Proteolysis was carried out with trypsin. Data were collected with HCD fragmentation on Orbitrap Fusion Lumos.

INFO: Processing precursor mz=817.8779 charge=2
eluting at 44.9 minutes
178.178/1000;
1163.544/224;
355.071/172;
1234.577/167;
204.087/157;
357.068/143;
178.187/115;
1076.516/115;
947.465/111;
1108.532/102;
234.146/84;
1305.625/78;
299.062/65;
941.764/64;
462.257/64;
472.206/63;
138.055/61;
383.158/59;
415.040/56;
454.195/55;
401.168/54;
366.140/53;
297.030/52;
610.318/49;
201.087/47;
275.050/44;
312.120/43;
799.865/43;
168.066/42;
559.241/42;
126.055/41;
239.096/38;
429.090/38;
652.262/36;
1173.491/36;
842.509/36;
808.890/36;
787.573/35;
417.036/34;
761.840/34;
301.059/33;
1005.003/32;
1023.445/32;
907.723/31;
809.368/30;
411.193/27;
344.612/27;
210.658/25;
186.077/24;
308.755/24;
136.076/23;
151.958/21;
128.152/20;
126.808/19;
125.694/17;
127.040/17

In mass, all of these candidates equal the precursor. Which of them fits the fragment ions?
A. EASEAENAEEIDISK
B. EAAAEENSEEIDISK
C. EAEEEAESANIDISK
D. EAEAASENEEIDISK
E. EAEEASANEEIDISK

Chosen: D (EAEAASENEEIDISK). b and y ions matched: 4 for A, 6 for B, 5 for C, 12 for D and 6 for E.

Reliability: confident
Fragment assignments: b2 at 201.087; y2 at 234.146; b3-H2O at 312.120; b4-H2O at 383.158; b4 at 401.168; b5-H2O at 454.195; y4 at 462.257; b5 at 472.206; b6 at 559.241; precursor-NH3++ at 809.368; y8 at 947.465; y9 at 1076.516; y10 at 1163.544; b11 at 1173.491; y11 at 1234.577; y12 at 1305.625